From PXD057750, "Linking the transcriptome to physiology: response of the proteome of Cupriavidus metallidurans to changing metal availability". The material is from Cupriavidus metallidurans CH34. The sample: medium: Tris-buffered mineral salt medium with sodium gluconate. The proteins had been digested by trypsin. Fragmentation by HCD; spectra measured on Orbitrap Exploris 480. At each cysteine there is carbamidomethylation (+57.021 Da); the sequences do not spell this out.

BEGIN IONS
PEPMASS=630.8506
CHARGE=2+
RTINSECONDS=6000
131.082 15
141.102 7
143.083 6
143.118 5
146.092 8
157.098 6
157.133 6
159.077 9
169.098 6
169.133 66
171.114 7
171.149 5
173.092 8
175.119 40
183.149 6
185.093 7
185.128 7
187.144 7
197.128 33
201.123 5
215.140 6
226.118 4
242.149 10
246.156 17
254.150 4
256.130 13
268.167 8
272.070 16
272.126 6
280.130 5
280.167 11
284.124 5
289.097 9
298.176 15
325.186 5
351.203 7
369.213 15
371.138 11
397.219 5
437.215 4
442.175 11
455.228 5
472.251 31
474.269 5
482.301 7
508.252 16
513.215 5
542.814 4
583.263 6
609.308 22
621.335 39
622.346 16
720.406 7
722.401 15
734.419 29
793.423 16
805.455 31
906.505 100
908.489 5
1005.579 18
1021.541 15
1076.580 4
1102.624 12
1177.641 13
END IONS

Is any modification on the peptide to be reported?
None.

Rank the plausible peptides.
  SAPVTAIIAFDR, probability 0.99

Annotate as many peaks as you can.
175.119  y1
437.215  y3
508.252  y4
621.335  y5
734.419  y6
805.455  y7
906.505  y8
1005.579  y9
1102.624  y10
159.077  b2
256.130  b3
542.814  y10-H2O++
131.082  a2
268.167  int(APV)
280.167  int(PVT-H2O)
298.176  int(PVT)
369.213  int(APVT)
482.301  int(PVTAI)
Another precursor seems to contribute: QCVAAALGVDLALHPEAR, charge 3, m/z 631.00; its peaks: y2 246.156, b2 289.097, y4 472.251, y5 609.308, y9 1021.541, y11 1177.641